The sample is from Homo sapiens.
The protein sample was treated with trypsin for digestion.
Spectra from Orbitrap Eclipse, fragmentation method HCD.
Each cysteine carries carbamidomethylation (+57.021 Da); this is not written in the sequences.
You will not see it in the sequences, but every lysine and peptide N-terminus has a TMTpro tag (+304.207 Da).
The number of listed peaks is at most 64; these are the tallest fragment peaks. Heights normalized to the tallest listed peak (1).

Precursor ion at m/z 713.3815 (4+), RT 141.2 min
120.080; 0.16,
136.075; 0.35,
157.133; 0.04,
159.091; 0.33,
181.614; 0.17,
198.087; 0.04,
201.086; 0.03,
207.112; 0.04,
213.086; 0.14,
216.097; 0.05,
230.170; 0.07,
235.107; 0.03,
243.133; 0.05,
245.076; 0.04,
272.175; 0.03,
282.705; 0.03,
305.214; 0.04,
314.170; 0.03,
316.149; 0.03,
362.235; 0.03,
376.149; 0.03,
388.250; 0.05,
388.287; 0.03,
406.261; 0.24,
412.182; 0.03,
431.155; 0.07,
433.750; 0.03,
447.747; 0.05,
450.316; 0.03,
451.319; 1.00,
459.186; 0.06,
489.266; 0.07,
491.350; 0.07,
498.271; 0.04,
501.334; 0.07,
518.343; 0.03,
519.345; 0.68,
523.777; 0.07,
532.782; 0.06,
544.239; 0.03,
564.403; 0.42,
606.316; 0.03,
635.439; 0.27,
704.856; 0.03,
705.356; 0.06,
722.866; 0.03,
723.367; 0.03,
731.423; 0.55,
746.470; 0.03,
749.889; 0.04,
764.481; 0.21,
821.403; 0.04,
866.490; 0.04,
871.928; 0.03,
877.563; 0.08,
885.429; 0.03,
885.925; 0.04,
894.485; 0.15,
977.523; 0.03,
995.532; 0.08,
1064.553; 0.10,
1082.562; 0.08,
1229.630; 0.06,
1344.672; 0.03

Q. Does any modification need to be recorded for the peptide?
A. Negative.

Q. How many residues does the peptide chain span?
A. Number of residues: 19.

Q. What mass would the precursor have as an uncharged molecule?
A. A neutral mass of 2849.497 Da follows from (m/z − 1.00728) × 4.

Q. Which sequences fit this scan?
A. TIPDYTSFNTVDEWLEAIK 0.99

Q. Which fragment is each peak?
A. y1 (451.319) | y2 (564.403) | y2^2 (282.705) | y3 (635.439) | y4 (764.481) | y5 (877.563) | b1 (406.261) | b2 (519.345) | b4 (731.423) | b5 (894.485) | b6 (995.532) | b7 (1082.562) | b8 (1229.630) | y4-H2O (746.470) | b2-H2O (501.334) | b6-H2O (977.523) | b7-H2O (1064.553) | a2 (491.350) | a5 (866.490) | internal NT-H2O (198.087) | internal EA (201.086) | internal SF-CO (207.112) | internal PD (213.086) | internal NT (216.097) | internal SF (235.107) | internal LE (243.133) | internal DE (245.076) | internal LEA (314.170) | internal TVD (316.149) | internal PDY (376.149) | internal DEW (431.155) | internal DEWL (544.239) | immonium F (120.080) | immonium Y (136.075) | immonium W (159.091) | tag ion (305.214)